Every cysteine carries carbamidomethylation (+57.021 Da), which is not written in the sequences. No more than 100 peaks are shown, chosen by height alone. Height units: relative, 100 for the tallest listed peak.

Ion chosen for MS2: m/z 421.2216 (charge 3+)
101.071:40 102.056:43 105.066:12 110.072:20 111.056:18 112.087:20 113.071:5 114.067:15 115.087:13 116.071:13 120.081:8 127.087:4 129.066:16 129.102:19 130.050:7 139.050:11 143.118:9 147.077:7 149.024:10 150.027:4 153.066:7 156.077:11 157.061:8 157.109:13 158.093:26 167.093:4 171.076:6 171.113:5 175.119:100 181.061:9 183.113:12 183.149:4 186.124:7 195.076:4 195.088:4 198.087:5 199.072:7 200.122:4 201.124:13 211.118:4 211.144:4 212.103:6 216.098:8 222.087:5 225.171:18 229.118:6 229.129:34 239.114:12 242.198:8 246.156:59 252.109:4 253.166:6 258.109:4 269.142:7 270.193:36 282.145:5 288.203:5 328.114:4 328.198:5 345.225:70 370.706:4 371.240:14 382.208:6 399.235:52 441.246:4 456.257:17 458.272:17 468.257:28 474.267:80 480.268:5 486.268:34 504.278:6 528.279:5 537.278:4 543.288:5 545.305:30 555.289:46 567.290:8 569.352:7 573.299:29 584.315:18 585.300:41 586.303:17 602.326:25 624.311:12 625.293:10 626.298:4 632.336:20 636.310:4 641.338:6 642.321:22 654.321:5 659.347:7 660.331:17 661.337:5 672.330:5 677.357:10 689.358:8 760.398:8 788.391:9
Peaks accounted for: y1 +R = 175.119, y2 +A = 246.156, y3 +V = 345.225, y4 +E = 474.267, y5 +Q = 602.326, y6 +S = 689.358, b2 +RL = 270.193, b3 +E = 399.235, b3(2+) = 200.122, b4 +S = 486.268, b5 +S = 573.299, b6 +S = 660.331, b7 +Q = 788.391, y1-18 = 157.109, y1-17 = 158.093, y2-17 = 229.129, y3-17 = 328.198, y4-18 = 456.257, y5-18 = 584.315, y5-17 = 585.300, y6-17 = 672.330, b2-17 = 253.166, b2-17(2+) = 127.087, b3-17 = 382.208, b4-18 = 468.257, b5-18 = 555.289, b6-18 = 642.321, a2 = 242.198, a3 = 371.240, a4 = 458.272, a5 = 545.305, a6 = 632.336, a7 = 760.398, VA-28 internal = 143.118, VA internal = 171.113, SQ-18 internal = 198.087, EV-28 internal = 201.124, SQ internal = 216.098, EV internal = 229.118, QE internal = 258.109, immonium Q = 101.071, immonium E = 102.056, immonium R-17 = 112.087, y5-17 iso1 = 586.303, b6 iso1 = 661.337
Ranked matches:
1. RLESSSQEVAR (0.99)
Modified residues: none; Chemical formula: C50H88N18O20; Monoisotopic mass: 1260.6422 Da; Intensity explained: 71%; Protein match: Myocilin (MYOC, F6QKR7); Residues: 155-165; Organism: Equus caballus; Precursor neutral mass: 1260.643 Da; Order not fixed by the main ion series: R1-L2

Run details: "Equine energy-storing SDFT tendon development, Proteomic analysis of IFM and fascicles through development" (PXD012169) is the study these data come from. The material is from Equus caballus. Recorded for this sample: material: superficial digital flexor tendon interfascicular matrix; time: 1-2 years. Enzyme: trypsin. Spectrometer: Q Exactive.